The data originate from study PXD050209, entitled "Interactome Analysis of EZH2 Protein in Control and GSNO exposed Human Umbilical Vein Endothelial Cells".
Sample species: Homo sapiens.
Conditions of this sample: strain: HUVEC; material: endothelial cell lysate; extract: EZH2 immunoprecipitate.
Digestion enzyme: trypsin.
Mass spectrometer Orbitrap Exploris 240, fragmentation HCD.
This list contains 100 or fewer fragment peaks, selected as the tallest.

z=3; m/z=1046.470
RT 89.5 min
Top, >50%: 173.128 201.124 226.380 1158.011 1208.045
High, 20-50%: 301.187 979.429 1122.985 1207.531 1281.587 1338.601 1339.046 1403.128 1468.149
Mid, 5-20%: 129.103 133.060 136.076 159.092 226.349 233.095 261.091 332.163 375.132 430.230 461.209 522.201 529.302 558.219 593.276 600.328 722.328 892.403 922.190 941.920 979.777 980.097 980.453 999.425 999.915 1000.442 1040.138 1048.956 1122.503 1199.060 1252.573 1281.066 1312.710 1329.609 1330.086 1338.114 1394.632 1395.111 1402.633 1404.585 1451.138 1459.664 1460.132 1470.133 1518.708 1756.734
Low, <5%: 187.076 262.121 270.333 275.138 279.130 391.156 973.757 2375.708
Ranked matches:
* TVMENFVAFVDKCCAADDKEACFAVEGPK, 0.90
Modified residues: none; Chemical formula: C136H209N33O44S4; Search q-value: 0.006; Source protein: Albumin (ALB, P02769); Observed mass: 3136.388 Da
Marked peaks: a2 173.13, b2 201.12, y3 301.19, y27 3+ 979.78, y25-H2O 2+ 1330.09, internal MEN 375.13, y4 430.23, y1-H2O 129.10, y26-NH3 2+ 1395.11, y27-H2O 2+ 1460.13, b5-NH3 558.22, y26-H2O 2+ 1394.63, y19 2+ 1000.44, b4 461.21, b6 722.33, internal MENF 522.20, y28 2+ 1518.71, y17 1756.73, b3 332.16, y6 600.33, y5 529.30